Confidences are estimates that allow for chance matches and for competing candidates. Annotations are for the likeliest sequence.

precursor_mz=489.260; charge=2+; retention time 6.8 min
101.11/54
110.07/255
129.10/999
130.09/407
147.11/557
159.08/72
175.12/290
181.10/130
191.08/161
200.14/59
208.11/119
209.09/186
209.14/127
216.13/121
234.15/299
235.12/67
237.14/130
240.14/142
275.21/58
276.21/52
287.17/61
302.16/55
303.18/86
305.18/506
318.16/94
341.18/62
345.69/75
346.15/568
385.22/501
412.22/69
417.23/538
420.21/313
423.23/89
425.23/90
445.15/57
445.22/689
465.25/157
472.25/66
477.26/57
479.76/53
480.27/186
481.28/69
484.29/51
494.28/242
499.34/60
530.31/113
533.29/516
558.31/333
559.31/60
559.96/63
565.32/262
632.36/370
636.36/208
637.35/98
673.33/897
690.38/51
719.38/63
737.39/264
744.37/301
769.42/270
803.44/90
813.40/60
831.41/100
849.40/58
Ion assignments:
* 101.11 = K immonium
* 110.07 = H immonium
* 129.10 = y1-H2O
* 130.09 = y1-NH3
* 147.11 = y1
* 159.08 = internal-AS
* 181.10 = a2
* 191.08 = b2-H2O
* 209.09 = b2
* 209.14 = internal-HV-CO
* 216.13 = y2-H2O
* 234.15 = y2
* 235.12 = internal-PH
* 237.14 = internal-HV
* 287.17 = y3-H2O
* 305.18 = y3
* 318.16 = a3
* 346.15 = b3
* 385.22 = y7^2
* 417.23 = a4
* 420.21 = y4
* 425.23 = y8-NH3^2
* 445.22 = b4
* 465.25 = internal-HVID
* 530.31 = a5
* 533.29 = y5
* 558.31 = b5
* 632.36 = y6
* 673.33 = b6
* 744.37 = b7
* 769.42 = y7
* 813.40 = b8-H2O
* 831.41 = b8
Assignment: [Gln->pyro-Glu]-QPHVIDASK [near certain, 99%]
Modified residues: cyclisation to pyroglutamate on the N-terminus; Theoretical neutral mass: 976.4978 Da; Explained intensity: 76%; Bonds covered: 7 of 8; From protein: NADH-quinone oxidoreductase subunit F (C3Y92_00835, A0A4P6HFD4); Protein positions: 463-471

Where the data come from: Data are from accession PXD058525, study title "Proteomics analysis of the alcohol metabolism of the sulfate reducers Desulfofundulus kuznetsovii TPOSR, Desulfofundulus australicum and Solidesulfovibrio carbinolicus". Conditions of this sample: material: cells; genotype: wild type; treatment: electron donor: ethanol; dose: 20 mM; medium: sulfate basal medium with cobalt and vitamin B12; time: mid-exponential phase. Proteins were digested with trypsin. Instrument: Orbitrap Exploris 480 (fragmentation by HCD).